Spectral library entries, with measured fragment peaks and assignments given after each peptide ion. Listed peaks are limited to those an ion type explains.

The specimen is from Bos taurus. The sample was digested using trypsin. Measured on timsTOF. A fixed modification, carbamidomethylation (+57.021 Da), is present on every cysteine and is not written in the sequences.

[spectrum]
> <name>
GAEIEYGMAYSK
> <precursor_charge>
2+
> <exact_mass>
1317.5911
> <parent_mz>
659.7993
# m/z | I | ion
948.404 | 100 | y8
819.361 | 93 | y7
656.306 | 66 | y6
397.206 | 26 | y3
1062.501 | 23 | y9 13C
1061.488 | 18 | y9
599.279 | 17 | y5
930.391 | 17 | y8-H2O
371.191 | 15 | b4
258.106 | 13 | b3
638.296 | 10 | y6-H2O
234.146 | 10 | y2
450.227 | 9 | y4-H2O
531.256 | 9 | y9++
468.251 | 8 | y4
Estimated probability: 99%

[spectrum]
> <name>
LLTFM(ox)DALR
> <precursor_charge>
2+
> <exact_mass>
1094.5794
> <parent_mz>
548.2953
# m/z | I | ion
805.413 | 100 | y7-CH4SO
869.414 | 95 | y7
557.299 | 61 | y5-CH4SO
704.367 | 52 | y6-CH4SO
621.295 | 52 | y5
768.362 | 27 | y6
474.264 | 20 | y4
918.500 | 18 | y8-CH4SO
982.501 | 10 | y8
603.299 | 6 | y5-H2O
457.228 | 5 | y4-NH3
310.207 | 5 | b3-H2O
359.235 | 5 | y3
964.479 | 4 | y8-H2O
Estimated probability: 99%

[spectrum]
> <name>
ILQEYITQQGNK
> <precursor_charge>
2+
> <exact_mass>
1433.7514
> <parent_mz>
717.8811
# m/z | I | ion
675.338 | 100 | y6
951.480 | 68 | y8
1080.532 | 57 | y9
1190.576 | 56 | y10-H2O
788.422 | 55 | y7
1208.589 | 46 | y10
647.337 | 20 | b5
709.384 | 12 | prec-NH3++
658.319 | 11 | y6-NH3
506.262 | 10 | internal-YITQ
630.320 | 10 | b5-NH3
574.289 | 8 | y5
605.801 | 7 | y10++ 13C2
652.329 | 7 | y11-H2O++
933.475 | 7 | y8-H2O
605.299 | 7 | y10++ 13C
484.279 | 6 | b4
604.793 | 6 | y10++
355.231 | 6 | b3
534.250 | 5 | internal-LQEY
1063.507 | 5 | y9-NH3
657.320 | 5 | y6-H2O
Estimated probability: 99%